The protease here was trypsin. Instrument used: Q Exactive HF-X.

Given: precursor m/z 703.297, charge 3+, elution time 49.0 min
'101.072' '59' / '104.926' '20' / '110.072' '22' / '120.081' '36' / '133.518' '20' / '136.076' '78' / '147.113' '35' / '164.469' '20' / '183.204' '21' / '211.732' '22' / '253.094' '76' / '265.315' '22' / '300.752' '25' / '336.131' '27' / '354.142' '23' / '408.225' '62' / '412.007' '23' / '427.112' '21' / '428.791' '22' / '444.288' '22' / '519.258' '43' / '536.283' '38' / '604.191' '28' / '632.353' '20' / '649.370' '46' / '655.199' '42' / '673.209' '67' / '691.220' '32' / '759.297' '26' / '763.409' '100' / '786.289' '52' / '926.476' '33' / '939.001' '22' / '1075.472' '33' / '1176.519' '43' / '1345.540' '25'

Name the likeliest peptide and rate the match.
N[Deamidated]HTC[Methylthio]TSLQTC[Methylthio]YNLQGGFK
Match probability: 0.98

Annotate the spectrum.
101.07 -> imm Q, 110.07 -> imm H, 120.08 -> imm F, 136.08 -> imm Y, 147.11 -> y(1), 253.09 -> b(2), 336.13 -> b(3)-H2O, 354.14 -> b(3), 408.23 -> y(4), 427.11 -> internal C[Methylthio]YN, 519.26 -> y(5)-NH3, 536.28 -> y(5), 604.19 -> b(5), 649.37 -> y(6), 673.21 -> b(6)-H2O, 691.22 -> b(6), 763.41 -> y(7), 786.29 -> b(7)-H2O, 926.48 -> y(8), 1075.47 -> y(9), 1176.52 -> y(10)

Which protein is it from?
Fibulin-5 (Fbln5, Q9WVH9), residues 296 to 313.